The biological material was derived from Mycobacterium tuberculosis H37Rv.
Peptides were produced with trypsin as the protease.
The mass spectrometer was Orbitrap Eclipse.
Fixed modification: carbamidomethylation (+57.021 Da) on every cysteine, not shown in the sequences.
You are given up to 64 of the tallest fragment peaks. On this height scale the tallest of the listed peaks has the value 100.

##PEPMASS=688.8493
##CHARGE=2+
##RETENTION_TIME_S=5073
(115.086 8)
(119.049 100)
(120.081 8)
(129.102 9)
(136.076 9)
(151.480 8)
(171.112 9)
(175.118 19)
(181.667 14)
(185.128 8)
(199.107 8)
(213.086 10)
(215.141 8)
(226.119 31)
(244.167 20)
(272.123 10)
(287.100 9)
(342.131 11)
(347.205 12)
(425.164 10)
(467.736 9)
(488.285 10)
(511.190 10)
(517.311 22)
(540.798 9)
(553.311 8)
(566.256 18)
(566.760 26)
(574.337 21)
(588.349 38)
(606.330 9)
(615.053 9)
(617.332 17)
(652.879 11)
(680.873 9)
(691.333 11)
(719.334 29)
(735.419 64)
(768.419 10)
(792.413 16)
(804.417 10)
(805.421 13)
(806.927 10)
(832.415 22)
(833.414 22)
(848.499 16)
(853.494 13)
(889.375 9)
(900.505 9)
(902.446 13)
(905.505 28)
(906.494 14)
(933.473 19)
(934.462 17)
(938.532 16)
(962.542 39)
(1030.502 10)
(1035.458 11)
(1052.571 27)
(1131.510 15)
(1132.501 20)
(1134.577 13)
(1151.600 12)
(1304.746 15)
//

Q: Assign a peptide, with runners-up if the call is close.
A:
1. GAGGGDGGLFAGITAR 99%

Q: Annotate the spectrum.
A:
- 120.081: immonium F
- 175.118: y1
- 287.100: internal-GGGD
- 347.205: y3
- 511.190: b8-H2O
- 517.311: y5
- 588.349: y6
- 735.419: y7
- 848.499: y8
- 905.505: y9
- 962.542: y10
- 1030.502: b13
- 1134.577: y12

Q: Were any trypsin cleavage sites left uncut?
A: Count: 0.

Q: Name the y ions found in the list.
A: y1, y3, y5, y6, y7, y8, y9, y10 and y12.